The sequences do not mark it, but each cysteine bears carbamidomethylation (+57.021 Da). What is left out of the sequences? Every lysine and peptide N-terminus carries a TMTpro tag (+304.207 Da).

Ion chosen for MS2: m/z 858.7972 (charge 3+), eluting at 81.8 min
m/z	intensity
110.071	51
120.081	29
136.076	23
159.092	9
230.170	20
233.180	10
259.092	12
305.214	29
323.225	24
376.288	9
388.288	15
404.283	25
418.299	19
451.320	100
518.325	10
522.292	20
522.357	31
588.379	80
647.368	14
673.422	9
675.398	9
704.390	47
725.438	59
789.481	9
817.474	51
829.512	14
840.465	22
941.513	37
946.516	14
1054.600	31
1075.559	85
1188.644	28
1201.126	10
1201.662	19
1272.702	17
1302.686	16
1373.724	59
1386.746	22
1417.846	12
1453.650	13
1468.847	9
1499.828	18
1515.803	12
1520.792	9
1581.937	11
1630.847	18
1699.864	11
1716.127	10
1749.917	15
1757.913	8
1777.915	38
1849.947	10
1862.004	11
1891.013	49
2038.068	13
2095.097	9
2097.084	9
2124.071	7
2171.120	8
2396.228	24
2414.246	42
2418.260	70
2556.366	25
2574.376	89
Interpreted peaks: H immonium at 110.071; F immonium at 120.081; internal EE at 259.092; intact tag at 305.214; a1 at 376.288; b1 at 404.283; y1 at 451.320; b2 at 518.325; y2 at 588.379; b3 at 647.368; b4 at 704.390; y3 at 725.438; a5 at 789.481; b5 at 817.474; y4 at 840.465; y5 at 941.513; b6 at 946.516; y6 at 1054.600; b7 at 1075.559; b8 at 1188.644; y7 at 1201.662; y8 at 1272.702; b9 at 1302.686; b10 at 1373.724; y9 at 1386.746; y10 at 1499.828; b11 at 1520.792; y12 at 1757.913; b14 at 1849.947; b16 at 2124.071; y16 at 2171.120; p at 2574.376
Rank 1: VNEGLEEINAFLTDHHK (confidence 99%)
Chemical formula: C102[13C]14H182N26[15N]4O35
Error: -1.4 ppm
Bond coverage: 16 of 16
From protein: Phosphatidylinositol-specific phospholipase C, X domain containing 3 (Plcxd3, D4A1H2)
Neutral mass: 2573.370 Da

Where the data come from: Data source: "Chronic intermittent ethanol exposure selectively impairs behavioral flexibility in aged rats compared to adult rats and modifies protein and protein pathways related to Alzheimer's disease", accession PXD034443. Species sampled: Rattus norvegicus. Experimental condition: material: hippocampus; time: young adult (8 weeks old at start); tmt mix: ethanol gavage and water gavage rats; fraction: 24. Protein digestion was performed with trypsin. Instrument: Q Exactive HF.